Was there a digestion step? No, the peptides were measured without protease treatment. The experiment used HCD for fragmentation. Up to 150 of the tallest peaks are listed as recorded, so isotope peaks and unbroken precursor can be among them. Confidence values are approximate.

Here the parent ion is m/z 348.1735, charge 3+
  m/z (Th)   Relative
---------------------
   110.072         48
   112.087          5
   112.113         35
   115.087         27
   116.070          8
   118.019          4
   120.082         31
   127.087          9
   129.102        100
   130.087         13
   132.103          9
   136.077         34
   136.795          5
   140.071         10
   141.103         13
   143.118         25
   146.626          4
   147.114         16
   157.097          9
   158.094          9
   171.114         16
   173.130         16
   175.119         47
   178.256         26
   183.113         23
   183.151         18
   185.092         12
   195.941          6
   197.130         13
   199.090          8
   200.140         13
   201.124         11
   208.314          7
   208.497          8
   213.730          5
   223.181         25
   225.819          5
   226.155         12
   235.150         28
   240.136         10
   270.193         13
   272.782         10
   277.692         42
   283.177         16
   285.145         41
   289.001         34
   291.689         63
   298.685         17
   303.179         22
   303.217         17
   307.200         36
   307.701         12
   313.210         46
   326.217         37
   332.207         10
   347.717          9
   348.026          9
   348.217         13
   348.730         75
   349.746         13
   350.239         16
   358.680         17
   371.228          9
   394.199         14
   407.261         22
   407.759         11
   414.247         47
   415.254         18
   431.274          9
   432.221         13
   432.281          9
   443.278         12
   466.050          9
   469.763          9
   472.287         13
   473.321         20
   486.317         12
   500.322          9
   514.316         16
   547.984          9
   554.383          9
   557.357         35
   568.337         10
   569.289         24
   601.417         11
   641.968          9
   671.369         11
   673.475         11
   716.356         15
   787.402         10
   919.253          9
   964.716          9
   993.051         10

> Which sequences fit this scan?
SPAAFHEQR, 0.99

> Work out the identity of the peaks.
y1	175.12
y2	303.18
y3	432.22
y4	569.29
y4 2+	285.15
y5	716.36
y5 2+	358.68
y6	787.40
y6 2+	394.20
b2	185.09
y1-NH3	158.09
a2	157.10
imm. H	110.07
imm. R-NH3	112.09
imm. F	120.08

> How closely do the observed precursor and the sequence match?
The calculated m/z equals 348.1737; accordingly, the error equals -0.5 ppm.

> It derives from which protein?
Myocardin-related transcription factor A (MRTFA, Q969V6), residues 6 to 14.

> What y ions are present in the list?
y1, y2, y3, y4, y5 and y6.

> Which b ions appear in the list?
b2.